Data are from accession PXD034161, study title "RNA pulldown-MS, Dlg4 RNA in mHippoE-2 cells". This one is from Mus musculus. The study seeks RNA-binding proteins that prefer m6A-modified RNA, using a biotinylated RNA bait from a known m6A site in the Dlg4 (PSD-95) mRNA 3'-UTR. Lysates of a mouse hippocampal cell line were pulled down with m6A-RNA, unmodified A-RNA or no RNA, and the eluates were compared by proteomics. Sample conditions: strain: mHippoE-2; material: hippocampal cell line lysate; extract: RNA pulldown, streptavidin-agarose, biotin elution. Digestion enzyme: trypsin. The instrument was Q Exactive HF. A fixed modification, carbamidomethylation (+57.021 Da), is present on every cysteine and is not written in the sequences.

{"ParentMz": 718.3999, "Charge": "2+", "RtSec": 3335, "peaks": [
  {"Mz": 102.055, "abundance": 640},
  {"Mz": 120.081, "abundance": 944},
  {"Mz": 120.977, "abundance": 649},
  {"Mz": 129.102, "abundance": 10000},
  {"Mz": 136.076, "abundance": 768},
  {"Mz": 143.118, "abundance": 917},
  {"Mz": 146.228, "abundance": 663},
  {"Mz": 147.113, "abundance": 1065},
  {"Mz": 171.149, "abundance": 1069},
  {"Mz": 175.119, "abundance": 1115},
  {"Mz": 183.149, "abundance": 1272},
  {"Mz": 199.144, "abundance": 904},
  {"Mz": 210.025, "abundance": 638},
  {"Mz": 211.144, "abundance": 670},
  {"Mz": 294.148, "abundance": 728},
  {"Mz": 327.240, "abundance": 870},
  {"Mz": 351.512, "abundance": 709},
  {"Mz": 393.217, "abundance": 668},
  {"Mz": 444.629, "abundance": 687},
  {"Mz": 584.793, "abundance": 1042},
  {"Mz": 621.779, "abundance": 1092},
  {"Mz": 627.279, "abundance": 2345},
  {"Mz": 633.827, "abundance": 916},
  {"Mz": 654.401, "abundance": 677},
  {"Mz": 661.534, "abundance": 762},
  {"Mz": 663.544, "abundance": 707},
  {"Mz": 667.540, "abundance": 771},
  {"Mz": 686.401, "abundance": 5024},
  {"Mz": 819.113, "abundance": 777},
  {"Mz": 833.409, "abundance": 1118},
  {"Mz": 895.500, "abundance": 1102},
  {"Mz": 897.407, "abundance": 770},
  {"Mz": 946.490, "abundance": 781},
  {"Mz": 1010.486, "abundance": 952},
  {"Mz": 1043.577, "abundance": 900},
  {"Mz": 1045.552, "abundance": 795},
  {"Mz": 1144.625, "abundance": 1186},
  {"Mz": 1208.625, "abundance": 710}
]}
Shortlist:
1. KVVVLM(+15.99)DLEVM(+15.99)K (0.99)
Modified residues: oxidation on M6 and oxidation on M11
Matched intensity: 57%
Bond coverage: 7 of 11
From protein: Replication protein A 70 kDa DNA-binding subunit (Rpa1, Q8VEE4)
Protein positions: 92-103
Order not fixed by the main ion series: K1-V2, M6-E9
Marked peaks: 102.06 -> imm(E); 129.10 -> y1-H2O; 147.11 -> y1; 211.14 -> b2-NH3; 294.15 -> y2; 327.24 -> b3; 393.22 -> y3; 686.40 -> p-CH4SO(2+); 833.41 -> y7-CH4SO; 897.41 -> y7; 946.49 -> y8-CH4SO; 1010.49 -> y8; 1043.58 -> b9; 1045.55 -> y9-CH4SO; 1144.63 -> y10-CH4SO; 1208.63 -> y10